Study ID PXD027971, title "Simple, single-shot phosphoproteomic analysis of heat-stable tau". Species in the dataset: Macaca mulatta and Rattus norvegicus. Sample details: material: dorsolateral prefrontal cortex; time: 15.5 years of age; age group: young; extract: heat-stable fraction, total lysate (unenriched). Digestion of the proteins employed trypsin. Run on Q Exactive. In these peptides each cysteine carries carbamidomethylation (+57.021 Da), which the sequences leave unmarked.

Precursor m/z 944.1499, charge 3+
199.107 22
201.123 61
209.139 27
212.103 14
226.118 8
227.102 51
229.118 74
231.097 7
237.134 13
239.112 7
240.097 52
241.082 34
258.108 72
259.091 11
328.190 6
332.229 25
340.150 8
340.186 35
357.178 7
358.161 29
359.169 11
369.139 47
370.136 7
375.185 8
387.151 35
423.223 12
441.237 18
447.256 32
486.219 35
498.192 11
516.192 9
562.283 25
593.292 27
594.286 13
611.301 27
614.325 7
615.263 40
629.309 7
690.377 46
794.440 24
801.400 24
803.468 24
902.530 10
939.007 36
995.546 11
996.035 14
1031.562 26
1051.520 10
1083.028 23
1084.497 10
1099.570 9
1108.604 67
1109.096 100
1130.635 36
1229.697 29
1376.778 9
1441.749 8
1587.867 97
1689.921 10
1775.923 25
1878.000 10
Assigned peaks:
332.229 → y3 +GKK
447.256 → y4 +D
562.283 → y5 +N[+0.9840]
690.377 → y6 +K
803.468 → y7 +I
902.530 → y8 +V
1130.635 → y10 +VE
1376.778 → y12 +FV
1587.867 → y14 +PN
794.440 → y14++
939.007 → y17++ +TST
995.546 → y18++ +L
229.118 → b2 +VE
358.161 → b3 +E
486.219 → b4 +Q
615.263 → b5 +E
340.150 → b3-H2O
201.123 → a2
199.107 → internal TP
212.103 → internal PN
227.102 → internal EP
231.097 → internal EE-CO
240.097 → internal EQ-H2O
241.082 → internal EE-H2O
258.108 → internal EQ
259.091 → internal EE
340.186 → internal PEL
359.169 → internal PNF
369.139 → internal EEQ-H2O
387.151 → internal EEQ
441.237 → internal PELT
516.192 → internal EEQE
629.309 → internal PELTST
ID: VEEQEPELTSTPNFVVEVIKN[+0.9840]DGKK
Confidence: 99%
Other contenders: none in contention
Mods: deamidation on N21 | Calculated monoisotopic mass: 2829.4284 Da | Share of listed intensity explained: 66% | Cleavages seen: 15 of 24 | Observed mass: 2829.428 Da | Residues the ladder does not order: V1-E2, P6-E7, T9-T11, P12-N13, F14-V15, V16-E17, G23-K25